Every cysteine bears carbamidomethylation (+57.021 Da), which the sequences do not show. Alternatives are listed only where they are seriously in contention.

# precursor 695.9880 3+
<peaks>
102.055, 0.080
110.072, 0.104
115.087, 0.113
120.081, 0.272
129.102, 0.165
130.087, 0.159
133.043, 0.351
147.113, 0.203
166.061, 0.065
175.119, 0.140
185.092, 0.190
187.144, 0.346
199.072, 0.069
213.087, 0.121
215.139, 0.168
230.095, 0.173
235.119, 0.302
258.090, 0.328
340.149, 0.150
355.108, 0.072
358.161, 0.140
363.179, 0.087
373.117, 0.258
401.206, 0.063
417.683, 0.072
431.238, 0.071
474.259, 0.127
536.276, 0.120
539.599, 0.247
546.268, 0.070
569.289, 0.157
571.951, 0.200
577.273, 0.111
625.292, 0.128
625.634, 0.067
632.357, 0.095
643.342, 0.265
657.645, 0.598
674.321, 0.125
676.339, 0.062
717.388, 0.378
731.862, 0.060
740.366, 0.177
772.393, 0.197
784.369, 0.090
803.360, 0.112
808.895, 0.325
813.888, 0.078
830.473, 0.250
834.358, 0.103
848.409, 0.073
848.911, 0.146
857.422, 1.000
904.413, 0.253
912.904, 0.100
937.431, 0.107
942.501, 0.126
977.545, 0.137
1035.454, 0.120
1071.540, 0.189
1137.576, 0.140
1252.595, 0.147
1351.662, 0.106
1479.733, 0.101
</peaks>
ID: DPCPHQVDCFLSRPTEK - 99%
Chemical formula: C88H136N26O29S2
Mass error: +0.7 ppm
Share of listed intensity explained: 68%
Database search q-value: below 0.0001
From protein: Gap junction alpha-1 protein (Gja1, P23242)
Residues: 190-206
Taxon: Mus musculus
Measured neutral mass: 2084.942 Da
Matched peaks: 102.055 [imm(E)] | 110.072 [imm(H)] | 120.081 [imm(F)] | 129.102 [y1-H2O] | 130.087 [y1-NH3] | 133.043 [imm(C(cam))] | 147.113 [y1] | 185.092 [a2] | 213.087 [b2] | 230.095 [PC-CO internal] | 235.119 [PH internal] | 258.090 [PC internal] | 355.108 [b3-H2O] | 363.179 [PHQ internal] | 373.117 [b3] | 417.683 [b7++] | 474.259 [y4] | 569.289 [y9++] | 571.951 [y14+++] | 577.273 [PHQVD internal] | 625.292 [y15+++] | 657.645 [y16+++] | 676.339 [y11++] | 717.388 [y6] | 731.862 [y12-NH3++] | 740.366 [y12++] | 808.895 [y13++] | 830.473 [y7] | 834.358 [b7] | 848.409 [y14-H2O++] | 848.911 [y14-NH3++] | 857.422 [y14++] | 937.431 [y15++] | 977.545 [y8] | 1137.576 [y9] | 1252.595 [y10] | 1351.662 [y11] | 1479.733 [y12]

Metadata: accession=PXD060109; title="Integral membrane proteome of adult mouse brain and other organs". Species of origin: Mus musculus. Recorded for this sample: genotype: wild type; material: heart; extract: integral membrane fraction (carbonate-extracted); time: adult. Peptides were produced with trypsin as the protease.